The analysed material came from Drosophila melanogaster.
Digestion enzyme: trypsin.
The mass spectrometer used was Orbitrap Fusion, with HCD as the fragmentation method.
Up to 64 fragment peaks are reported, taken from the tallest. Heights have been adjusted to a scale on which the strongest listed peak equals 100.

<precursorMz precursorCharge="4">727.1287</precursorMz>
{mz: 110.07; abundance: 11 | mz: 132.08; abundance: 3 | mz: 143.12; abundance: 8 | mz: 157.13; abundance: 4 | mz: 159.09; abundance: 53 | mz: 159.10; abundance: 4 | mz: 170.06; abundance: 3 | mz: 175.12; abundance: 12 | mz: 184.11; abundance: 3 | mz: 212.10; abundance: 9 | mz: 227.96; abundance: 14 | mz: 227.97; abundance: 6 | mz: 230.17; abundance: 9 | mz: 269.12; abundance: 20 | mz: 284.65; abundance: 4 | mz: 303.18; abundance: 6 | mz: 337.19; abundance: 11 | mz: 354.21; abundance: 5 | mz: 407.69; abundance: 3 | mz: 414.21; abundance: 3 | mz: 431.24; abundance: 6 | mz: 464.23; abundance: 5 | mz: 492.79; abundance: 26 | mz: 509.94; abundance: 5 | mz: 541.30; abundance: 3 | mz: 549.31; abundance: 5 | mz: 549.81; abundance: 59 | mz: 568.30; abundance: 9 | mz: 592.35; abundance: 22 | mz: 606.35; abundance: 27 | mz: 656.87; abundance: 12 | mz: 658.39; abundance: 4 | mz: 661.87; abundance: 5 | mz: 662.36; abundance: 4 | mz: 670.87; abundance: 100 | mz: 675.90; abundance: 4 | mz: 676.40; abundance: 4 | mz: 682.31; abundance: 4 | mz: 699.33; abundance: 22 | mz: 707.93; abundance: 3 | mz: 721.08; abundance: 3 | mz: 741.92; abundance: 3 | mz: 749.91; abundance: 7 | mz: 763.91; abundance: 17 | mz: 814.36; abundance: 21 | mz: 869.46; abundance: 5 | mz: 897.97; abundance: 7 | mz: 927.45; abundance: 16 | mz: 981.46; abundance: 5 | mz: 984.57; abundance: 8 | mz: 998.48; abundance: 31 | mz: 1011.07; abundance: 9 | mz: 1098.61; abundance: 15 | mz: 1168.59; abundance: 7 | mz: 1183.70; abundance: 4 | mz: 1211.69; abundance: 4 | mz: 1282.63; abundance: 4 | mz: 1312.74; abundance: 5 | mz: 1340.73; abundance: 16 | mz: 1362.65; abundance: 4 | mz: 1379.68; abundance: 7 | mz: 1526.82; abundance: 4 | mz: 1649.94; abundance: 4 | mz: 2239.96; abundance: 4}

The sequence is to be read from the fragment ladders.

Precursor neutral mass is 2904.486 Da (m/z 727.1287, charge state 4+).

y series (read from the C-terminus; start 19.018, water plus a proton):
y1 175.12: +156.10 = R
y2 303.18: +128.06 = Q
y3 431.24: +128.06 = Q
y4 568.30: +137.06 = H
y5 699.33: +131.03 = M
y6 814.36: +115.03 = D
y7 927.45: +113.09 = L/I
y8 998.48: +71.03 = A
y10 1168.59: +170.11 = a gap consistent with A + V, or G + L/I
y11 1282.63: +114.04 = N
y12 1379.68: +97.05 = P
Spacing between the final y ion and MH+: 1525.81 = a stretch that the mass alone does not identify

With a proton (1.007) as the starting point, the b ladder from the N-terminus reads:
b? 984.57: +983.56 = a stretch that the mass alone does not identify
b? 1098.61: +114.04 = N
b? 1211.69: +113.08 = L/I
b? 1340.73: +129.04 = E
b? 1526.82: +186.09 = W

Partial sequence: {983.56}NLEWPN{170.11}ALDMHQQR. Leu and Ile weigh the same, so both are written L.

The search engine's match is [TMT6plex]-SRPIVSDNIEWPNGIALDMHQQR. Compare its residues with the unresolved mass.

983.56 Da is [TMT6plex]-SRPIVSD, whose residues add up to 983.560.
170.11 Da is GI, whose residues add up to 170.106.
The peptide's calculated mass is 2904.487 Da.

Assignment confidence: near certain
Matched peaks: 175.12 y1 | 303.18 y2 | 431.24 y3 | 568.30 y4 | 284.65 y4++ | 699.33 y5 | 814.36 y6 | 407.69 y6++ | 927.45 y7 | 464.23 y7++ | 998.48 y8 | 1168.59 y10 | 1282.63 y11 | 1379.68 y12 | 984.57 b7 | 492.79 b7++ | 1098.61 b8 | 549.81 b8++ | 1211.69 b9 | 606.35 b9++ | 1340.73 b10 | 670.87 b10++ | 1526.82 b11 | 763.91 b11++ | 869.46 b13++ | 897.97 b14++ | 414.21 y3-NH3 | 682.31 y5-NH3 | 981.46 y8-NH3 | 1362.65 y12-NH3 | 541.30 b8-NH3++ | 661.87 b10-H2O++ | 662.36 b10-NH3++ | 1183.70 a9 | 1312.74 a10 | 184.11 int PN-CO | 212.10 int PN | 269.12 int PNG | 110.07 H immonium | 159.09 W immonium | 230.17 tag ion